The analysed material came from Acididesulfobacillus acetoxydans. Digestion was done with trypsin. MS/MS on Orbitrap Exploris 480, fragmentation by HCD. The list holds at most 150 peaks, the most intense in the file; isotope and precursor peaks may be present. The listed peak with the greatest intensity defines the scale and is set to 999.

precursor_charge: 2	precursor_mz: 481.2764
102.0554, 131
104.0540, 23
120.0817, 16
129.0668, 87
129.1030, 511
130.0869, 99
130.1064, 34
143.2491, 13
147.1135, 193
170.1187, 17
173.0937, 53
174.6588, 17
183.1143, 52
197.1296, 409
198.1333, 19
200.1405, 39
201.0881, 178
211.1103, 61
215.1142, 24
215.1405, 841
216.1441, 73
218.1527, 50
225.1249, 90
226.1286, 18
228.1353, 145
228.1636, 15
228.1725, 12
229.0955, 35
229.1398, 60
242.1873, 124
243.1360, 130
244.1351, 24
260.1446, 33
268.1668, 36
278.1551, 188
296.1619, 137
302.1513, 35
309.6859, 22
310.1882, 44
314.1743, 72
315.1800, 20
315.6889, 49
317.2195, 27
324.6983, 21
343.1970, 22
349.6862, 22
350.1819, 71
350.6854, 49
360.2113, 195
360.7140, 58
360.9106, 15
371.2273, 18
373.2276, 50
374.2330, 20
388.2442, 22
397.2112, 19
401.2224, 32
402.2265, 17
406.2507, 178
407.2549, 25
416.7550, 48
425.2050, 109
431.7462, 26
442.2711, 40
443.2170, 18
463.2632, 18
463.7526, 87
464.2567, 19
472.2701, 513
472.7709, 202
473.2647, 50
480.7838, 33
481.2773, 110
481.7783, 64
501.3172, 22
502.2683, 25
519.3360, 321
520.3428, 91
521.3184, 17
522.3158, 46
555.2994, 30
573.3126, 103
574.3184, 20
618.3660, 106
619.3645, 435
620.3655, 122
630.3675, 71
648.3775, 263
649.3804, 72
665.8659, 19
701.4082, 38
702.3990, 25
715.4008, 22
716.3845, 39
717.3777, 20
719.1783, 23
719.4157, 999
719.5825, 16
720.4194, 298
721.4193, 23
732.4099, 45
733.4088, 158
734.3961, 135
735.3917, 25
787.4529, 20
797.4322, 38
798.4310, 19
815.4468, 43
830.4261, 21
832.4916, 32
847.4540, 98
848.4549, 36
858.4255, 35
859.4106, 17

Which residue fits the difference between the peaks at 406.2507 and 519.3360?
Taking the difference yields 113.0853, in agreement with leucine or isoleucine (L/I), residue mass 113.0841.

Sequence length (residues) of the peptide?
8 residues.

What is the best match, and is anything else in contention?
1) EIAELKMK	high

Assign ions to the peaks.
719.4157,y6+
215.1405,a2+
472.2701,prec-H2O++
129.1030,y1-H2O+
519.3360,y4+
720.4194,y6+ 13C
648.3775,y5+
472.7709,prec-H2O++ 13C
360.2113,y6++
147.1135,y1+
278.1551,y2+
406.2507,y3+
201.0881,internal-AE
296.1619,b3-H2O+
102.0554,a1+
243.1360,b2+
242.1873,internal-LK
481.2773,prec++
425.2050,b4-H2O+
130.0869,y1-NH3+
520.3428,y4+ 13C
225.1249,b2-H2O+
216.1441,a2+ 13C
314.1743,b3+
649.3804,y5+ 13C
630.3675,y5-H2O+
481.7783,prec++ 13C
360.7140,y6++ 13C
173.0937,internal-AE-CO
373.2276,internal-LKM
315.6889,y5-H2O++
416.7550,y7++
815.4468,b7+
442.2711,internal-AELK
701.4082,y6-H2O+
797.4322,b7-H2O+
130.1064,y1-H2O+ 13C
260.1446,y2-H2O+
407.2549,y3+ 13C
721.4193,y6+ 13C2
104.0540,M immonium
374.2330,internal-LKM 13C
315.1800,b3+ 13C
798.4310,b7-H2O+ 13C
226.1286,b2-H2O+ 13C
443.2170,b4+

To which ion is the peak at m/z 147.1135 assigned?
That's y1+ at m/z 147.1135, in other words the last residue (K), charge 1+.

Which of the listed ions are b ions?
b2, b3, b4 and b7.

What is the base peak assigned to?
m/z 719.4157, ion y6+, the last 6 residues (AELKMK), charge 1+.

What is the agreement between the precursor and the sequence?
m/z calculated: 481.2730. Resulting error: +7.1 ppm.